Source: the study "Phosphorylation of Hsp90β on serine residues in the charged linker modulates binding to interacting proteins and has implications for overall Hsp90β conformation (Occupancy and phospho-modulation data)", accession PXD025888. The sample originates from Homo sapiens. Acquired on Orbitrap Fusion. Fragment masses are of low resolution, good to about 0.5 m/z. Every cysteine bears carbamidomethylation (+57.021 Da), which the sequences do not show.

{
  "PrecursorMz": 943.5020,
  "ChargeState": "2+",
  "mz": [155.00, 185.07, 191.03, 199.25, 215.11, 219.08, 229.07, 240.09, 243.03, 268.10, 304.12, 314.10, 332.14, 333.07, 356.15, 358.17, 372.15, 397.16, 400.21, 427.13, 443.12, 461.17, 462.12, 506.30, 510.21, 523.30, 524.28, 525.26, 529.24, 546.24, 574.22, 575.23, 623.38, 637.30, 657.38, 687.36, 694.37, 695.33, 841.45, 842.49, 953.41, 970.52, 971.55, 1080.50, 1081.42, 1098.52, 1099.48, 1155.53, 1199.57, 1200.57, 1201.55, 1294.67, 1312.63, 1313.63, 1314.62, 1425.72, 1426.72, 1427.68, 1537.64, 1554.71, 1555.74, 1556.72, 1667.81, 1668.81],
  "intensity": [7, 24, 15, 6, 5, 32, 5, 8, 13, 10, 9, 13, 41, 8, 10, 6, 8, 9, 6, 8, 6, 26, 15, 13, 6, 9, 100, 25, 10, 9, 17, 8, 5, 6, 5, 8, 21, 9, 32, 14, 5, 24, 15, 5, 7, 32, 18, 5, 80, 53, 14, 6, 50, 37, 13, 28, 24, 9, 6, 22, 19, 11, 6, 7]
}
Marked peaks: 185.07 y1 +R[+10.0083], 427.13 y3 +IE, 524.28 y4 +P, 637.30 y5 +I, 694.37 y6 +G, 841.45 y7 +F, 970.52 y8 +E, 1098.52 y9 +Q, 1199.57 y10 +T, 1312.63 y11 +L, 1425.72 y12 +L, 1554.71 y13 +E, 1667.81 y14 +L, 219.08 b2 +M[+15.9949]A, 332.14 b3 +L, 461.17 b4 +E, 574.22 b5 +L, 687.36 b6 +L, 506.30 y4-H2O, 953.41 y8-NH3, 1080.50 y9-H2O, 1081.42 y9-NH3, 1294.67 y11-H2O, 1537.64 y13-NH3, 443.12 b4-H2O, 191.03 a2, 304.12 a3, 546.24 a5, 314.10 y2 or b3-H2O, 525.26 y4 isotope, 575.23 b5 isotope, 695.33 y6 isotope, 842.49 y7 isotope, 971.55 y8 isotope, 1099.48 y9 isotope, 1200.57 y10 isotope, 1313.63 y11 isotope, 1426.72 y12 isotope, 1668.81 y14 isotope
Proposed sequence: M[+15.9949]ALELLTQEFGIPIER[+10.0083] (very strong, 99%)
Theoretical neutral mass: 1884.9895 Da; Mass error: -0.0 ppm; Share of listed intensity explained: 79%; Backbone bonds with an ion: 13 of 15; Protein match: Alanine--tRNA ligase, cytoplasmic (AARS1, P49588); Protein positions: 117-132; Order not fixed by the main ion series: M1-A2, I14-E15